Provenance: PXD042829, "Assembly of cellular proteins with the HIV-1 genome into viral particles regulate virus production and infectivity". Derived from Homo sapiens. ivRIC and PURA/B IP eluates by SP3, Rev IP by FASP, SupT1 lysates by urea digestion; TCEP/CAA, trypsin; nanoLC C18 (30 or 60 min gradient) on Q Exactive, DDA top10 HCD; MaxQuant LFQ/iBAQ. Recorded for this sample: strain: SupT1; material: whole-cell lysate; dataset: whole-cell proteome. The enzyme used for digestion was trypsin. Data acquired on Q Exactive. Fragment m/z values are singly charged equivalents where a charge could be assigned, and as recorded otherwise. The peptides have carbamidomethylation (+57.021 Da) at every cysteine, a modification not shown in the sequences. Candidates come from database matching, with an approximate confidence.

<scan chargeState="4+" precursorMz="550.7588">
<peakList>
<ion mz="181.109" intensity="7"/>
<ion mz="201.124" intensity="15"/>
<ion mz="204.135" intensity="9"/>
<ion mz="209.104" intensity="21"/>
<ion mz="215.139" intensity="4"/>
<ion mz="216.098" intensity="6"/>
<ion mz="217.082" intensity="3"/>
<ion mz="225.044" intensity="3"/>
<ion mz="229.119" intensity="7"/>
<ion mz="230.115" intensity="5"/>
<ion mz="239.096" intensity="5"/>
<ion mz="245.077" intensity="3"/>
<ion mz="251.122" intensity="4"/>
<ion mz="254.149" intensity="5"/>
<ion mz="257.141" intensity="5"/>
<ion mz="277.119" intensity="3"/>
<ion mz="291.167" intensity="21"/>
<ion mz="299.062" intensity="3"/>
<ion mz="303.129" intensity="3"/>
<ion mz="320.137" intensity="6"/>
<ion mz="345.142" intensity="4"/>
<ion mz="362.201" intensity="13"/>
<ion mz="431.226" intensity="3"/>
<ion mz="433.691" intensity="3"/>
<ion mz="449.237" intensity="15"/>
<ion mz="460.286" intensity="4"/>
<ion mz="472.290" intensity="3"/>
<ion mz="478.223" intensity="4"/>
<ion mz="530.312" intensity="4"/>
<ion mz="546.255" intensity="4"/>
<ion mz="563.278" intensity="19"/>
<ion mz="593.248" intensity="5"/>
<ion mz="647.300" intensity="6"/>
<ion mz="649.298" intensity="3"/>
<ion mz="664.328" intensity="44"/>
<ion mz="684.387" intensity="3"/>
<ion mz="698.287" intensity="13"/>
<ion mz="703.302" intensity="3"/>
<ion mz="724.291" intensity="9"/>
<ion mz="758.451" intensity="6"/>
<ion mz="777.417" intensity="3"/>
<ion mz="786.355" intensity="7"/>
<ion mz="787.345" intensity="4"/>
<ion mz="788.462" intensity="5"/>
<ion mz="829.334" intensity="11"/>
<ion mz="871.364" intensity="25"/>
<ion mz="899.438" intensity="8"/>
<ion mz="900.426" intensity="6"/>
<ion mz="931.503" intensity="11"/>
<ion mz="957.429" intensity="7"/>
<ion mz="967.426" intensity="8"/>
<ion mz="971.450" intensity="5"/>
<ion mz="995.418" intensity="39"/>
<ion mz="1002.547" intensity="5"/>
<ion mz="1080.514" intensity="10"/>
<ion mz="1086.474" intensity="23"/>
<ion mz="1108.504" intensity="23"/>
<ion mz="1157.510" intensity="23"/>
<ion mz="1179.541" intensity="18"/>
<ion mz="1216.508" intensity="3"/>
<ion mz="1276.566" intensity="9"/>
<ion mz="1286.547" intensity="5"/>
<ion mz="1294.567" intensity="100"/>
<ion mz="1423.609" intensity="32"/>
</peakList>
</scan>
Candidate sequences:
- HAEQERDELADEITNSASGK	confident
Precursor error: +1.0 ppm | Bond coverage: 14 of 19 | Protein match: Myosin-10 (MYH10, P35580) | Protein positions: 1705-1724 | Organism: Homo sapiens | Precursor neutral mass: 2199.006 Da
Annotated peaks: 204.14: y2 +GK, 291.17: y3 +S, 362.20: y4 +A, 449.24: y5 +S, 563.28: y6 +N, 664.33: y7 +T, 777.42: y8 +I, 209.10: b2 +HA, 251.12: b6+++, 433.69: b7++ +D, 995.42: b8 +E, 1108.50: b9 +L, 1179.54: b10 +A, 1294.57: b11 +D, 1423.61: b12 +E, 431.23: y5-H2O, 647.30: y7-NH3, 320.14: b3-H2O, 1276.57: b11-H2O, 703.30: b12-H2O++, 181.11: a2, 967.43: a8, 1080.51: a9, 546.26: prec-H2O++++, 215.14: internal-IT, 216.10: internal-TN, 217.08: internal-DE-CO, 245.08: internal-DE, 303.13: internal-TNS